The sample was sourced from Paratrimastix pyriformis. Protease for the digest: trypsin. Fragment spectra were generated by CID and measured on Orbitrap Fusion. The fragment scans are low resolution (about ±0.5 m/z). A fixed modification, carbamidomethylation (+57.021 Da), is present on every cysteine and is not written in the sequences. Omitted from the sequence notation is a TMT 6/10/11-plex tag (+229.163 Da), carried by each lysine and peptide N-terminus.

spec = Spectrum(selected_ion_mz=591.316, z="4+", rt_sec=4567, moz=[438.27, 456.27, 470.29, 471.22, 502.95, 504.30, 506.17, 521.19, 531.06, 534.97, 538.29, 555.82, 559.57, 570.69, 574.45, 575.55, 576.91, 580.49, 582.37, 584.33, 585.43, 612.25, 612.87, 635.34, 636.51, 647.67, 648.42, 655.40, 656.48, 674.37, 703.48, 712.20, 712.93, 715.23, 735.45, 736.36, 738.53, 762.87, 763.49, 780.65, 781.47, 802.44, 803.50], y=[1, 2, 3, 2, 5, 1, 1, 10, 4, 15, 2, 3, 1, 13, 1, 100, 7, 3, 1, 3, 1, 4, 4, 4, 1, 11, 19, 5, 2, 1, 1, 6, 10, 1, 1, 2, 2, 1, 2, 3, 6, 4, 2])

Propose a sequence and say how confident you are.
LGAIAM(ox)HEAYGRPDMQK [99%]

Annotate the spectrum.
  635.34 y3
  612.25 y8++
  647.67 y9++
  521.19 y11+++
  584.33 b4
  655.40 b5
  802.44 b6
  470.29 b7++
  534.97 b8++
  570.69 b9++ or b14-H2O+++
  636.51 y3 M+1
  656.48 b5 M+1
  803.50 b6 M+1

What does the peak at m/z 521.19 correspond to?
m/z 521.19 is assigned as y11+++, that is, the last 11 residues (HEAYGRPDMQK), charge 3+.